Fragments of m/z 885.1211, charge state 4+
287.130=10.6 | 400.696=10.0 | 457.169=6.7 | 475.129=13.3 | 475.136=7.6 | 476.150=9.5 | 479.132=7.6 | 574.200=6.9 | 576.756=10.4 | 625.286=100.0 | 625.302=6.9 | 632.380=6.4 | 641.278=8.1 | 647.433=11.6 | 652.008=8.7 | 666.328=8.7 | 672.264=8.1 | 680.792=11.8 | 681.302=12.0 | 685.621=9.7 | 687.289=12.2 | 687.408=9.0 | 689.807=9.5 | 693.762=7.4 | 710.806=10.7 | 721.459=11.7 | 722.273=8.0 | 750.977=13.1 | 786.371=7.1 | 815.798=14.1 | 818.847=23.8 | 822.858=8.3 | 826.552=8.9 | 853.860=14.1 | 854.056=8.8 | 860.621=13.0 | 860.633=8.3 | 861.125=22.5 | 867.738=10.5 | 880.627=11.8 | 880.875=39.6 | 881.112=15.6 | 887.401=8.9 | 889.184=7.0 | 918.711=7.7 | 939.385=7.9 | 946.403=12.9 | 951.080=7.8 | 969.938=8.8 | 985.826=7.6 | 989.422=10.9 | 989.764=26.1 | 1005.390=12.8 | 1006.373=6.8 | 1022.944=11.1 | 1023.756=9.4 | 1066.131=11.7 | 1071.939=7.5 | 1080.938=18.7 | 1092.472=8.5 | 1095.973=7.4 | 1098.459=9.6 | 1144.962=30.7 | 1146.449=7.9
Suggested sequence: EDDDVIVNKPHVS[Phospho]DEEEEEPPFY[Phospho]HHPFK
Estimated confidence: highly likely
Mods: phosphorylation on S13 and phosphorylation on Y23
Elemental formula: C151H215N37O58P2
Monoisotopic mass: 3536.4487 Da
Precursor error: +1.9 ppm
Backbone bonds with an ion: 9 of 27
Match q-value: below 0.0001
Neutral mass: 3536.455 Da
Order taken from the database: E1-D2, V7-S13, D14-E16, P21-K28
Ions assigned:
287.130=10.6 "unknown" | 400.696=10.0 "unknown" | 457.169=6.7 "unknown" | 475.129=13.3 "b4" | 475.136=7.6 "unknown" | 476.150=9.5 "unknown" | 479.132=7.6 "unknown" | 574.200=6.9 "b5" | 576.756=10.4 "y8 2+" | 625.286=100.0 "y9 2+" | 625.302=6.9 "unknown" | 632.380=6.4 "unknown" | 641.278=8.1 "unknown" | 647.433=11.6 "unknown" | 652.008=8.7 "unknown" | 666.328=8.7 "unknown" | 672.264=8.1 "unknown" | 680.792=11.8 "y10-H2O 2+" | 681.302=12.0 "y10-NH3 2+" | 685.621=9.7 "unknown" | 687.289=12.2 "b6" | 687.408=9.0 "unknown" | 689.807=9.5 "y10 2+" | 693.762=7.4 "unknown" | 710.806=10.7 "unknown" | 721.459=11.7 "unknown" | 722.273=8.0 "int(PPFY[Phospho]H)" | 750.977=13.1 "unknown" | 786.371=7.1 "unknown" | 815.798=14.1 "unknown" | 818.847=23.8 "y12 2+" | 822.858=8.3 "unknown" | 826.552=8.9 "unknown" | 853.860=14.1 "unknown" | 854.056=8.8 "unknown" | 860.621=13.0 "precursor-H3PO4 4+" | 860.633=8.3 "unknown" | 861.125=22.5 "unknown" | 867.738=10.5 "unknown" | 880.627=11.8 "precursor-H2O 4+" | 880.875=39.6 "precursor-NH3 4+" | 881.112=15.6 "unknown" | 887.401=8.9 "unknown" | 889.184=7.0 "unknown" | 918.711=7.7 "unknown" | 939.385=7.9 "y14-NH3 2+" | 946.403=12.9 "unknown" | 951.080=7.8 "y22 3+" | 969.938=8.8 "unknown" | 985.826=7.6 "unknown" | 989.422=10.9 "unknown" | 989.764=26.1 "unknown" | 1005.390=12.8 "y15 2+" | 1006.373=6.8 "unknown" | 1022.944=11.1 "unknown" | 1023.756=9.4 "unknown" | 1066.131=11.7 "unknown" | 1071.939=7.5 "b18-NH3 2+" | 1080.938=18.7 "unknown" | 1092.472=8.5 "unknown" | 1095.973=7.4 "b19-H3PO4 2+" | 1098.459=9.6 "y26 3+" | 1144.962=30.7 "b19 2+" | 1146.449=7.9 "unknown"

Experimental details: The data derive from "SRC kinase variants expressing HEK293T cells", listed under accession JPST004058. Taxon: Homo sapiens. Sample details: strain: HEK293T; material: cell lysate; extract: TiO2 phosphopeptide enrichment. Digestion was done with trypsin.